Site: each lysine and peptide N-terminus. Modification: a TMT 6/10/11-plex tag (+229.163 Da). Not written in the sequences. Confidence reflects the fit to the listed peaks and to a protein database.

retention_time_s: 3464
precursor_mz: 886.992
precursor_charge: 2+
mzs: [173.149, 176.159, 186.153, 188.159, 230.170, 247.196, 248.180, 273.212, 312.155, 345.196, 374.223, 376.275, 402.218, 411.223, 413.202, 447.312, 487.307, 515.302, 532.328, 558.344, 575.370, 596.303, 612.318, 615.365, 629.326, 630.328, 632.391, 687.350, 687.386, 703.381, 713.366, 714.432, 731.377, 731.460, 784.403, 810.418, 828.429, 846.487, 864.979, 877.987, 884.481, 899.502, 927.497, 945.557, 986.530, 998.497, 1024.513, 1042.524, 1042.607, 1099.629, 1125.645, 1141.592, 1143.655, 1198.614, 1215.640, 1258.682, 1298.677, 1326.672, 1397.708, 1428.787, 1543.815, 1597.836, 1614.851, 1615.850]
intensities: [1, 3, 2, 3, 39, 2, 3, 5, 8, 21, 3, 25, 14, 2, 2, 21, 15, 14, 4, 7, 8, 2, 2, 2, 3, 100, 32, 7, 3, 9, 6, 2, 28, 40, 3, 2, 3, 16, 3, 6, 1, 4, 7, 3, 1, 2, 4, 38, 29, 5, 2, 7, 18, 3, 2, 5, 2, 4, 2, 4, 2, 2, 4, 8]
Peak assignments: y1 +K (376.275), y2 +A (447.312), y3 +Q (575.370), y4 +G (632.391), y5 +V (731.460), y6 +D (846.487), y7 +V (945.557), y8 +P (1042.607), y9 +T (1143.655), y10 +D (1258.682), y12 +GL (1428.787), b1 +D (345.196), b2 +G (402.218), b3 +L (515.302), b4 +D (630.328), b5 +T (731.377), b6 +P (828.429), b7 +V (927.497), b8 +D (1042.524), b9 +V (1141.592), b10 +G (1198.614), b11 +Q (1326.672), b12 +A (1397.708), y3-NH3 (558.344), y4-NH3 (615.365), y5-NH3 (714.432), y9-H2O (1125.645), b4-H2O (612.318), b5-H2O (713.366), b6-H2O (810.418), b8-H2O (1024.513), a2 (374.223), a3 (487.307), a5 (703.381), a7 (899.502), a11 (1298.677), prec-H2O^2 (877.987), internal PVD (312.155), internal PVDV (411.223), internal DTPV (413.202), internal PVDVGQ (596.303), intact tag (230.170)
Proposed peptide: DGLDTPVDVGQAK, high
Theoretical neutral mass: 1771.9722 Da | Matched intensity: 89% | Bonds covered: 12 of 12 | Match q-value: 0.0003 | From protein: Annexin B10 (AnxB10, P22465) | Residues: 162-174 | Species: Drosophila melanogaster | Precursor neutral mass: 1771.969 Da | Order not fixed by the main ion series: none

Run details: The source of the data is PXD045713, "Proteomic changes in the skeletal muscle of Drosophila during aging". Sampled organism(s): Drosophila melanogaster. Sample details: run type: fraction series; strain: w1118; material: thorax (skeletal muscle), male; mixed conditions: age 1 week and 8 weeks; fraction: 4. The enzyme used for digestion was trypsin. The mass spectrometer used was Orbitrap Fusion, with HCD as the fragmentation method.